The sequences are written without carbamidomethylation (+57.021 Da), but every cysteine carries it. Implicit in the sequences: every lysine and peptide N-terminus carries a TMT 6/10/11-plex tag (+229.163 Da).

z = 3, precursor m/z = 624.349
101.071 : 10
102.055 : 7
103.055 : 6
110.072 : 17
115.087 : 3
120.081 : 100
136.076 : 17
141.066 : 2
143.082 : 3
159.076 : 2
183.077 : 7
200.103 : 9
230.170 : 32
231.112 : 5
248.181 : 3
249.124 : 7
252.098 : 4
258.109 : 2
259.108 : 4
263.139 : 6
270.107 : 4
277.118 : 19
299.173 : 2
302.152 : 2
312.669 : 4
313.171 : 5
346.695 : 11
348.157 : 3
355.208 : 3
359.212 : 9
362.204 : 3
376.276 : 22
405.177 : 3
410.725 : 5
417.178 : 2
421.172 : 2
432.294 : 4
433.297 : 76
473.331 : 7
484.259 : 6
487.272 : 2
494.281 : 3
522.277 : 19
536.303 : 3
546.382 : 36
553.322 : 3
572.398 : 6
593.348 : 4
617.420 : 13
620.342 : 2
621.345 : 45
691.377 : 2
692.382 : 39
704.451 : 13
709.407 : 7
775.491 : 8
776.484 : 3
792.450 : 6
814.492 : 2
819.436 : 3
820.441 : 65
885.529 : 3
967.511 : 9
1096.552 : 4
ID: EYVAQFEASALGK
Estimated confidence: 99%
Molecular formula: C80[13C]8H137N17[15N]2O25
Explained intensity: 80%
Bond coverage: 12 of 12
Protein match: Apolipoprotein A-I (APOA1, A0ABI7YH13)
Position in protein: 101-113
Measured neutral mass: 1870.025 Da
Assignments: 376.276 -> y1, 433.297 -> y2, 546.382 -> y3, 617.420 -> y4, 704.451 -> y5, 775.491 -> y6, 359.212 -> b1, 522.277 -> b2, 621.345 -> b3, 692.382 -> b4, 820.441 -> b5, 967.511 -> b6, 1096.552 -> b7, 494.281 -> a2, 593.348 -> a3, 792.450 -> a5, 141.066 -> internal AS-H2O, 159.076 -> internal AS, 200.103 -> internal AQ, 249.124 -> internal FE-CO, 259.108 -> internal FE-H2O, 263.139 -> internal YV, 277.118 -> internal FE, 299.173 -> internal VAQ, 348.157 -> internal FEA, 405.177 -> internal QFE, 101.071 -> immonium Q, 102.055 -> immonium E, 120.081 -> immonium F, 136.076 -> immonium Y, 230.170 -> intact tag

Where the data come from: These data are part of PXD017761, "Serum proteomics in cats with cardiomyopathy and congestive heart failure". Organism(s): Felis catus. The sample: material: serum. The enzyme used for digestion was trypsin. The peptides were measured on Q Exactive.